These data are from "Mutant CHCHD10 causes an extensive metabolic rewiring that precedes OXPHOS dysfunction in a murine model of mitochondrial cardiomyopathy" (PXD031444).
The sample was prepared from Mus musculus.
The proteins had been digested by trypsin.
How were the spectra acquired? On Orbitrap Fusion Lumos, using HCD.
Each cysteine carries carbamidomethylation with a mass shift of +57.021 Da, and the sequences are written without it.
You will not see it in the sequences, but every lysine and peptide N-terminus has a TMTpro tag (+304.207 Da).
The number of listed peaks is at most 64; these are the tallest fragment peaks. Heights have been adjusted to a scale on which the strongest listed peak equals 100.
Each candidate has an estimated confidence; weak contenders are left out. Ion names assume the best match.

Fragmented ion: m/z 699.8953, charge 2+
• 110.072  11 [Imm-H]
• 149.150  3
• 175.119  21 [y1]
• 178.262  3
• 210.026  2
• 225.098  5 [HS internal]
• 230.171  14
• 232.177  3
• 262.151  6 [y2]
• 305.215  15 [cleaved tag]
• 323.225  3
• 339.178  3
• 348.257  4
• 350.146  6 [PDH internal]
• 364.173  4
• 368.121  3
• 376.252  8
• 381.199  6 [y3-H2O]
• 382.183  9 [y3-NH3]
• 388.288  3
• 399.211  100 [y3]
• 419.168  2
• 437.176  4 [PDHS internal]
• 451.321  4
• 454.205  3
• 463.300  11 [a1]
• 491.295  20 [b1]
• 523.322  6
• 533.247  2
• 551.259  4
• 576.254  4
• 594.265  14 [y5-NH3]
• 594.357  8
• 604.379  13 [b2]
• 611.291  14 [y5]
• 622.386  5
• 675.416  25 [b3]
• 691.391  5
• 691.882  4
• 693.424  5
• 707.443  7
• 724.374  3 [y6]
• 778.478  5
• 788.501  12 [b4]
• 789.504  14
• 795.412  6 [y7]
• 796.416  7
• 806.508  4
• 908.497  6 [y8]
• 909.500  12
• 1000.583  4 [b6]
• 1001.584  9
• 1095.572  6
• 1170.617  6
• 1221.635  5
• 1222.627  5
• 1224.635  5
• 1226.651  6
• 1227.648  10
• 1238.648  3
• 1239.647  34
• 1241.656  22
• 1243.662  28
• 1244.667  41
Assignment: WLAIPDHSR
Confidence: 0.99
Mods: only the fixed ones; Elemental formula: C58[13C]7H100N16[15N]2O16; Theoretical neutral mass: 1397.7740 Da; Precursor error: +1.4 ppm; Explained intensity: 48%; Protein's organism: Mus musculus; Neutral mass: 1397.776 Da